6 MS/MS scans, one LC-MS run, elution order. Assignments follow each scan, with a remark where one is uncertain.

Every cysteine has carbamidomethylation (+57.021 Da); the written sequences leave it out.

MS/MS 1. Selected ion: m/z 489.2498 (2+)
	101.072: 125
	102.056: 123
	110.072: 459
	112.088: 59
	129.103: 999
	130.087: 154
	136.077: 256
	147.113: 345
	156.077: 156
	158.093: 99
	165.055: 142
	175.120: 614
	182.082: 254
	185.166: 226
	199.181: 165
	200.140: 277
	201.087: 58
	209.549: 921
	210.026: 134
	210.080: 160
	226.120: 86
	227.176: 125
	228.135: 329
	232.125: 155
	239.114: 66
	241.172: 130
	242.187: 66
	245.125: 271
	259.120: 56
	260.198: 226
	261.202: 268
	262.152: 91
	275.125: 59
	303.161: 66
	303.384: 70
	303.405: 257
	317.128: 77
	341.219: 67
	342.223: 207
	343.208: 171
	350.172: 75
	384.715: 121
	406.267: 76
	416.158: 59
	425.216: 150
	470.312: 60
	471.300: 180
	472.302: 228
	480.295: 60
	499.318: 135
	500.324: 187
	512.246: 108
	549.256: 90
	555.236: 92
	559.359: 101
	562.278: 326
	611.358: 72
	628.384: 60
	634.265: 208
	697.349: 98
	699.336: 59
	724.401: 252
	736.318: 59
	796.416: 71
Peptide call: KITHCGVY (confidence 0.35)
Peak identities: y1 at 182.082, y6 at 736.318, b2 at 242.187, b4 at 480.295, b6 at 697.349, b7 at 796.416, immonium H at 110.072, immonium Y at 136.077

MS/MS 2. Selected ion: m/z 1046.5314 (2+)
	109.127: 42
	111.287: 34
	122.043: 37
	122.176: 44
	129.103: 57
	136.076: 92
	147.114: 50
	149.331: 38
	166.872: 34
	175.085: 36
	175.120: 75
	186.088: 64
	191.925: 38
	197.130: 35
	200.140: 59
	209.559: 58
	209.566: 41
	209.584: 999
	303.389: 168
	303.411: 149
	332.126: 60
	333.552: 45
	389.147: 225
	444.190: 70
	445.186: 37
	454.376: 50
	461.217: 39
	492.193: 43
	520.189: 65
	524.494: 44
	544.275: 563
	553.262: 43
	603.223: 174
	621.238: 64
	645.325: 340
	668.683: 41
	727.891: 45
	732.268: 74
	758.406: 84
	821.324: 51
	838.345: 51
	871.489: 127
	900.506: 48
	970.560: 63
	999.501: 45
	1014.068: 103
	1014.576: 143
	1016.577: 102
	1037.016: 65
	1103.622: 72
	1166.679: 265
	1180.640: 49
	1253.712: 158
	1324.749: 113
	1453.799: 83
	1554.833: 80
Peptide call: QGYGMTEASPVVLLTPEGNK selected as M+1 (confidence 0.99)
Modified residues: none | Explained intensity: 47% | Source protein: Luciferin 4-monooxygenase (pdgy, Q9VXZ8)
Peak identities: y1 at 147.114, y5 at 544.275, y6 at 645.325, y7 at 758.406, y8 at 871.489, y9 at 970.560, y11 at 1166.679, y12 at 1253.712, y13 at 1324.749, y14 at 1453.799, y15 at 1554.833, b2 at 186.088, b8 at 838.345, y1-H2O at 129.103, b3-NH3 at 332.126, b4-NH3 at 389.147, b5-NH3 at 520.189, b6-NH3 at 621.238, b8-NH3 at 821.324, p-H2O++ at 1037.016, int. PV at 197.130, immonium Y at 136.076

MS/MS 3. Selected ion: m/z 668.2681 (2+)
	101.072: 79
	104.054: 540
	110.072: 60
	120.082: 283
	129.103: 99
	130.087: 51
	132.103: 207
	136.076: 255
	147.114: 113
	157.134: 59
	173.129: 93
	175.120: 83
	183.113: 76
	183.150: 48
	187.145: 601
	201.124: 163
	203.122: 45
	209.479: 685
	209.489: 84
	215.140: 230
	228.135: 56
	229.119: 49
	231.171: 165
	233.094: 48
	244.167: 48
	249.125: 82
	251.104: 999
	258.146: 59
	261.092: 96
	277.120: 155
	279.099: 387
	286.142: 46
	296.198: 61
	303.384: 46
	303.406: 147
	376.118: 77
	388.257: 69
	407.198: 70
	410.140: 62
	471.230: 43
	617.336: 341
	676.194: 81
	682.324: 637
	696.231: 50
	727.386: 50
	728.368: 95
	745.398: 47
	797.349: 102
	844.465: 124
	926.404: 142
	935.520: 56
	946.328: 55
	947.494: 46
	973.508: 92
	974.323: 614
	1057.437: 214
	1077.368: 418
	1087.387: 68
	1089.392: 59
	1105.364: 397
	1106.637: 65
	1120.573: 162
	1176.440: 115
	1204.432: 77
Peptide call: DYMEDPSNMVL, carrying a sodium ion in place of a proton (+21.982 Da) at an undetermined site (confidence 0.90)
Peak identities: y1 at 132.103, y2 at 231.171, y9 at 1057.437, b2 at 279.099, b3 at 410.140, b5 at 676.194, b8 at 974.323, b9 at 1105.364, b10 at 1204.432, b2-H2O at 261.092, a2 at 251.104, a8 at 946.328, a9 at 1077.368, a10 at 1176.440, immonium M at 104.054, immonium Y at 136.076

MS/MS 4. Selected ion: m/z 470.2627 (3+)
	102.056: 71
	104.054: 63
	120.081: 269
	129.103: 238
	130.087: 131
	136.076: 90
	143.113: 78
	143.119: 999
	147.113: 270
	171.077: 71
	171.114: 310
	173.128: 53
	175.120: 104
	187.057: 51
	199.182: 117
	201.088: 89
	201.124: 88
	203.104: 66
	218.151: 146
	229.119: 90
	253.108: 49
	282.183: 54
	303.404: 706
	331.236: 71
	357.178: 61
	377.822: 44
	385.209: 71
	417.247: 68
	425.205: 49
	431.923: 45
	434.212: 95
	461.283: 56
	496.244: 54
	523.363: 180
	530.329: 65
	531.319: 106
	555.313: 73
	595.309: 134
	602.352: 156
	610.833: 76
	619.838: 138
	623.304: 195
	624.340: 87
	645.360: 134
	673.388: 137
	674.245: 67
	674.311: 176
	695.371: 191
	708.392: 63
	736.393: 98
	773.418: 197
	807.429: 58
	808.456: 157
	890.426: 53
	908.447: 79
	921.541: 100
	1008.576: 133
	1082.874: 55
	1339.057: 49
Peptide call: unidentified

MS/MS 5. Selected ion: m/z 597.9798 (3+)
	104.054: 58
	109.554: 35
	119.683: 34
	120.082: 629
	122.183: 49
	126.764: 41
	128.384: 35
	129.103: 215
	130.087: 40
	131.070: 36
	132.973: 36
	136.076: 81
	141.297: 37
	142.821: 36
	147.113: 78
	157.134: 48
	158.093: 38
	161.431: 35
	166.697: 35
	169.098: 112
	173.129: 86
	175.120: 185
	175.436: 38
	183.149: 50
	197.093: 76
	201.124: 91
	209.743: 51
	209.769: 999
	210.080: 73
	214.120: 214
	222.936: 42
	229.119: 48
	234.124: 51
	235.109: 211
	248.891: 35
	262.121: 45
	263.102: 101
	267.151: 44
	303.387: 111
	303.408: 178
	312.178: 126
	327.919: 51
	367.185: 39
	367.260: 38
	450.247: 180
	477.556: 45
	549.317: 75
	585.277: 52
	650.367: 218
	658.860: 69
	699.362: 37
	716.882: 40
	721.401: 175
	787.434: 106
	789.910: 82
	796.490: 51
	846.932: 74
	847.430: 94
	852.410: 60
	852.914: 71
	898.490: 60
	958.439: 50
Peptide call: VNFDKFGQLATVFQR and a sodium ion in place of a proton (+21.982 Da), position not fixed by the fragments (confidence 0.90)
Source protein: Acetyl-CoA acetyltransferase 1, isoform A (Acat1, Q9W3N9)
Peak identities: y1 at 175.120, y3 at 450.247, y4 at 549.317, y5 at 650.367, y6 at 721.401, y13++ at 789.910, y14++ at 846.932, b2 at 214.120, b8 at 958.439, y1-NH3 at 158.093, b2-NH3 at 197.093, immonium F at 120.082, y14++ isotope at 847.430

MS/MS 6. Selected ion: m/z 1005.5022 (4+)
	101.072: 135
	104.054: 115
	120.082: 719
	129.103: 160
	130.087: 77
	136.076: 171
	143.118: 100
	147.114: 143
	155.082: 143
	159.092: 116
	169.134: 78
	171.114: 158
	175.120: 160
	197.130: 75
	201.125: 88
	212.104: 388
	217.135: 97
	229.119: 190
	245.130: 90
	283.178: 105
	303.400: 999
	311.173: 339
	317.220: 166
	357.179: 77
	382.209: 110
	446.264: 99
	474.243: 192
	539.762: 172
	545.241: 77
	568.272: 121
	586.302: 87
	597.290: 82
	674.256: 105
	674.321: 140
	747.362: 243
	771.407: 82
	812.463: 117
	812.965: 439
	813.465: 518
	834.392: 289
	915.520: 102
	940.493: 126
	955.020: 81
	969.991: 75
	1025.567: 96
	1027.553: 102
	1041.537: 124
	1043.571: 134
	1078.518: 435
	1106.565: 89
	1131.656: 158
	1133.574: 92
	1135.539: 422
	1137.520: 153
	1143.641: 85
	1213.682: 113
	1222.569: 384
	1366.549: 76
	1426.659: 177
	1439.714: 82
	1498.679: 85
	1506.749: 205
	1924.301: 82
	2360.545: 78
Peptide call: ASPTGMILMDEVRVPEEQLLPNVAGFSGPFSCLNNAR selected as M+2 (confidence 0.70); else ASPTGMILMDEVRVPEEQLLPN[Deamidated]VAGFSGPFSCLNNAR selected as M+1 (confidence 0.15)
Source protein: glutaryl-CoA dehydrogenase (ETF) (152078_at, Q9VMC6)
Peak identities, assuming the first: y1 at 175.120, y4 at 474.243, y6 at 747.362, y7 at 834.392, y9 at 1078.518, y9++ at 539.762, y10 at 1135.539, y10++ at 568.272, y11 at 1222.569, y13 at 1426.659, b4 at 357.179, b6 at 545.241, b8 at 771.407, int. PNV at 311.173, int. PNVA at 382.209, int. PNVAGF at 586.302, int. PEEQL at 597.290, immonium Q at 101.072, immonium M at 104.054, immonium F at 120.082

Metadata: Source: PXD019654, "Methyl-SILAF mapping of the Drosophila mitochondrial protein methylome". Taxonomy: Drosophila melanogaster. The protease here was trypsin. Peptides were fragmented with HCD.